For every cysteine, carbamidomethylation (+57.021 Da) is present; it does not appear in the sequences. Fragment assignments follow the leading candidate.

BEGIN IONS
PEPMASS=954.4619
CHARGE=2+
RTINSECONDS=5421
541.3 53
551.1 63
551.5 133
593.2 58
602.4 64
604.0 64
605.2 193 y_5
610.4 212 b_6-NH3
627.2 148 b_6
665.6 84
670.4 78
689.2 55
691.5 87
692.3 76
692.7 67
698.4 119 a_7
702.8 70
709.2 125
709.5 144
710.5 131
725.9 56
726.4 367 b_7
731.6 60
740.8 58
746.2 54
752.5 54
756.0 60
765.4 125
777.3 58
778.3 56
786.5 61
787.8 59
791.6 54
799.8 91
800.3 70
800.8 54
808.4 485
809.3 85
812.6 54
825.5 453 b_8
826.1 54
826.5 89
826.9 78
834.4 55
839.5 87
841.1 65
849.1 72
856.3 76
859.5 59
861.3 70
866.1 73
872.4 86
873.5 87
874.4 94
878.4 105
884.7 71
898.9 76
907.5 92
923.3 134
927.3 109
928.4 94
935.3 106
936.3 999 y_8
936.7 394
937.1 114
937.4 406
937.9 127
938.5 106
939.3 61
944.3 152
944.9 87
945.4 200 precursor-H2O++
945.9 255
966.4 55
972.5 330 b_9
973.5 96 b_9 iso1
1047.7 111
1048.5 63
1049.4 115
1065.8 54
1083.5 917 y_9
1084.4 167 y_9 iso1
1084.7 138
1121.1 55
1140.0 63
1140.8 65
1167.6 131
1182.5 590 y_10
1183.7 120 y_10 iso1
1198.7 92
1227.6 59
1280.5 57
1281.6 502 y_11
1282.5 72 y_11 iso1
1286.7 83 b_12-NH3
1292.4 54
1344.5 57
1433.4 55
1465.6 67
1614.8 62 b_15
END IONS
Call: DNLNAVVVFPSM(ox)PDVM(ox)K, confident, 99%
Mods: oxidation on M12 and oxidation on M16
Monoisotopic mass: 1906.9169 Da
Precursor mass error: -4.0 ppm
Share of listed intensity explained: 42%
Backbone bonds with an ion: 6 of 16
Source protein: magnesium chelatase (AB1Y20_016567, A0AB34ICV3)
Residues: 174-190

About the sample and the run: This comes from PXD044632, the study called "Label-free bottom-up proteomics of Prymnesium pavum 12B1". Derived from Prymnesium parvum. Recorded for this sample: strain: 12B1; material: lyophilized cell pellet; extract: tryptic peptides (urea/SDS lysate). The enzyme used for digestion was trypsin. Instrument = Orbitrap Fusion; fragmentation = CID. Fragment tolerance: 0.5 m/z.